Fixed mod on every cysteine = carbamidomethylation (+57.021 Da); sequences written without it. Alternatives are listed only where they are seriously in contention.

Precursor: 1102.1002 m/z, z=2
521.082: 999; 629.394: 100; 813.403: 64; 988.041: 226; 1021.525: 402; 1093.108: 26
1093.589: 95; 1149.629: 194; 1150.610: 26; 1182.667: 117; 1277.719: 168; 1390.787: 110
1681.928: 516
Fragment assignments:
y9 1021.525
y18++ 988.041
y10 1149.629
y11 1277.719
b11 1182.667
y12 1390.787
y5 629.394
prec-NH3++ 1093.589
b8 813.403
Proposed sequence: LDGAVEEVIKKGGYDLVLER (very likely)
Modified residues: none
Chemical formula: C98H163N25O32
Calculated monoisotopic mass: 2202.1896 Da
From protein: Skp-like protein (PP_1600, Q88MH1)
Location: 124-143
Observed mass: 2202.186 Da

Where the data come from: The sample under study is from Pseudomonas putida KT2440. Sample conditions: strain: PaW85 (KT2440 isogenic); material: whole cells; genotype: rluA deletion; medium: M9 glucose + casamino acids; time: mid-log phase. Proteins were proteolysed with trypsin. MS/MS acquired on LTQ Orbitrap XL.